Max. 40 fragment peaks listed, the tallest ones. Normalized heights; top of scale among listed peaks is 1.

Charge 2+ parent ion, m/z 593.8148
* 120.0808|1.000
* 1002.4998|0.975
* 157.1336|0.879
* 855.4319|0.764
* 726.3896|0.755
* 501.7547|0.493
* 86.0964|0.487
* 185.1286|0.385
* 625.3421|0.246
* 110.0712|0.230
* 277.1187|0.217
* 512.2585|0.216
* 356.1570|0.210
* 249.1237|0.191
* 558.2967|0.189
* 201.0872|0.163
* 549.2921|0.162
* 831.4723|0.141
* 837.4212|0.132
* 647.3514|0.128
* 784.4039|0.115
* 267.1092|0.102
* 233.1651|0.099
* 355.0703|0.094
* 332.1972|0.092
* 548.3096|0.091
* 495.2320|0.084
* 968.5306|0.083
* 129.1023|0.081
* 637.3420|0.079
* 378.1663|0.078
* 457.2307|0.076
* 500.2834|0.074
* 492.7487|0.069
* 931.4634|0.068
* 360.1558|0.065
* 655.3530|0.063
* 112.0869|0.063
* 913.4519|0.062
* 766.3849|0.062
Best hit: ALFETIRHEA
How sure: 99%
Chemical formula: C53H83N15O16 | Monoisotopic mass: 1185.6142 Da | Precursor error: +0.7 ppm | Intensity explained: 89% | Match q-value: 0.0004 | Organism: Homo sapiens | Order not shown by the fragments: none
Marked peaks: Imm-L/I at 86.0964 | Imm-H at 110.0712 | Imm-R-NH3 at 112.0869 | Imm-F at 120.0808 | a2+ at 157.1336 | b2+ at 185.1286 | y2-H2O+ at 201.0872 | internal-FE-CO at 249.1237 | internal-HE at 267.1092 | internal-FE at 277.1187 | b3+ at 332.1972 | y3+ at 356.1570 | internal-FET-H2O at 360.1558 | internal-FET at 378.1663 | y8-H2O++ at 492.7487 | y4-NH3+ at 495.2320 | internal-ETIR at 500.2834 | y8++ at 501.7547 | y4+ at 512.2585 | b9++ at 549.2921 | y9++ at 558.2967 | y5+ at 625.3421 | y6+ at 726.3896 | b7+ at 831.4723 | y7-H2O+ at 837.4212 | y7+ at 855.4319 | b8+ at 968.5306 | y8+ at 1002.4998

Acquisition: Sample organism: Homo sapiens. Conditions of this sample: run type: fraction series; strain: SK-N-MC expressing HLA-A*02:01; material: cells; health: Ewing sarcoma; treatment: interferon gamma; dose: 100 IU/mL; time: 24 h; extract: HLA class I peptides (bb7.2 immunoprecipitation); fraction: 10. Take into account that no protease digestion was applied to these peptides. Instrument = Orbitrap Fusion; fragmentation = HCD.